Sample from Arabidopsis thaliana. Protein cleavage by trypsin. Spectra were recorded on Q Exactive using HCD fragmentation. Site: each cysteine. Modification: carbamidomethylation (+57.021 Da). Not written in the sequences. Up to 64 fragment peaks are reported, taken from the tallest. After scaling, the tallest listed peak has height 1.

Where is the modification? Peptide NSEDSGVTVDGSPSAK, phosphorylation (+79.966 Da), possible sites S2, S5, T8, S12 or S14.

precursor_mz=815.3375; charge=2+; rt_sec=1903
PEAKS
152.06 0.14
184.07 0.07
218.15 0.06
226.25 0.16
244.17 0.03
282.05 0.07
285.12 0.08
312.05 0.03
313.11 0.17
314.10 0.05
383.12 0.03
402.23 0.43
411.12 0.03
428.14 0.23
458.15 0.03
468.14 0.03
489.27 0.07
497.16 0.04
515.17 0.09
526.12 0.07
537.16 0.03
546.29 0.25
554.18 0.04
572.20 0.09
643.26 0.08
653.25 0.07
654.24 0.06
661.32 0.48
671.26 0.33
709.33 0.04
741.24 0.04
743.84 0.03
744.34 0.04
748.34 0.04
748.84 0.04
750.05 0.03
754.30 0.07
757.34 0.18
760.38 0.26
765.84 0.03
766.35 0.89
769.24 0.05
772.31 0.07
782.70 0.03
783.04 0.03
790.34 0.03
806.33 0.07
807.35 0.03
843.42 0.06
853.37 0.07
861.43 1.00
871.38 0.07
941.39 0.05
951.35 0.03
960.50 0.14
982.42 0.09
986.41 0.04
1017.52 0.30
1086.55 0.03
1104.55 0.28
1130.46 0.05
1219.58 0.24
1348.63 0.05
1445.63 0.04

A modification at S2 accounts for b(4) at 526.12, y(12) at 1104.55 and y(13) at 1219.58, whereas one at S5 does not. Modification at S2 explains y(9) at 861.43, y(11) at 1017.52 and y(12) at 1104.55; modification at T8 does not. Localization to S2 is in line with y(7) at 661.32, y(9) at 861.43 and y(11) at 1017.52; localization to S12 is not. It is on S2, making the peptide NS(ph)EDSGVTVDGSPSAK.

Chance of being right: 0.99
Peak identities: 861.43 y(9); 766.35 precursor-H3PO4(2+); 661.32 y(7); 402.23 y(4); 671.26 b(7)-H3PO4; 1017.52 y(11); 1104.55 y(12); 760.38 y(8); 546.29 y(6); 1219.58 y(13); 428.14 b(4)-H3PO4; 313.11 b(3)-H3PO4; 960.50 y(10); 515.17 b(5)-H3PO4; 572.20 b(6)-H3PO4; 184.07 b(2)-H3PO4; 772.31 b(8)-H3PO4; 526.12 b(4); 806.33 precursor-H2O(2+); 871.38 b(9)-H3PO4; 282.05 b(2); 489.27 y(5); 218.15 y(2); 843.42 y(9)-H2O; 769.24 b(7); 1348.63 y(14); 1130.46 b(12)-H3PO4; 741.24 a(7); 709.33 y(15)-H3PO4(2+); 986.41 b(10)-H3PO4; 1086.55 y(12)-H2O; 951.35 b(9)-H2O